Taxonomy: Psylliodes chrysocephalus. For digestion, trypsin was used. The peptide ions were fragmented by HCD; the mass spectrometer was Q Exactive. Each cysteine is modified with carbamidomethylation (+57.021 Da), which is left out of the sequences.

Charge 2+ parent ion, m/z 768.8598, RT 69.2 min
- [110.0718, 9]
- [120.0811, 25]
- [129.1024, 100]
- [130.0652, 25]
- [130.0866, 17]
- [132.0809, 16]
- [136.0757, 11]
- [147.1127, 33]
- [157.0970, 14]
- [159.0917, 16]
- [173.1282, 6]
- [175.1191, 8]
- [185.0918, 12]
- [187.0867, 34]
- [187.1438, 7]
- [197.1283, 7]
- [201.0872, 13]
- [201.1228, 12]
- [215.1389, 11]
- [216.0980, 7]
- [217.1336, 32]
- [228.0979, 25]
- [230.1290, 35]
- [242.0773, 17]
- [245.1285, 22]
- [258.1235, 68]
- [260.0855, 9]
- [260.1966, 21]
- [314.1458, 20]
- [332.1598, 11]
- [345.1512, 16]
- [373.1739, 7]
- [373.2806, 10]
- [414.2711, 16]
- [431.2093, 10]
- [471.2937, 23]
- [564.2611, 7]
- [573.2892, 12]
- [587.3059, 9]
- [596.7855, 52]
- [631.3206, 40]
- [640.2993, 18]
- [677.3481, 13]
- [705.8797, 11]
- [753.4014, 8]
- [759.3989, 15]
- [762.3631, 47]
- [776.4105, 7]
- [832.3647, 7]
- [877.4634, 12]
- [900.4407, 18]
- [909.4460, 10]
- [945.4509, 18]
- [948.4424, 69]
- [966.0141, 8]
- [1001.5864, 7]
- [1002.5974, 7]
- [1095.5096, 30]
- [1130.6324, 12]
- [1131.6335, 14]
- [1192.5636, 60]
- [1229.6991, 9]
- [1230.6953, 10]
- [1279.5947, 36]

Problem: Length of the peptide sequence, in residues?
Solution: The peptide has 13 residues.

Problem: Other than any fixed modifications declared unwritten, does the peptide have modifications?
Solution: Modifications to report: none.

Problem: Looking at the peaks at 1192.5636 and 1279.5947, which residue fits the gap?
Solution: Gap of 87.0311 observed, consistent with residue mass 87.0320 for serine (S).

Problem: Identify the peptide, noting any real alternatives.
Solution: AWSPFWMCGPGLK, 99%

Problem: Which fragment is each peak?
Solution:
- 120.08: immonium F
- 129.10: y1-H2O
- 130.09: y1-NH3
- 147.11: y1
- 157.10: internal SP-CO
- 159.09: immonium W
- 185.09: internal SP
- 217.13: internal PF-CO
- 230.13: a2
- 245.13: internal PF
- 258.12: b2
- 260.20: y2
- 332.16: internal SPF
- 373.17: y7-NH3++
- 414.27: y4
- 431.21: internal PFW
- 471.29: y5
- 596.79: y10++
- 631.32: y6
- 640.30: y11++
- 762.36: y7
- 948.44: y8
- 1095.51: y9
- 1192.56: y10
- 1279.59: y11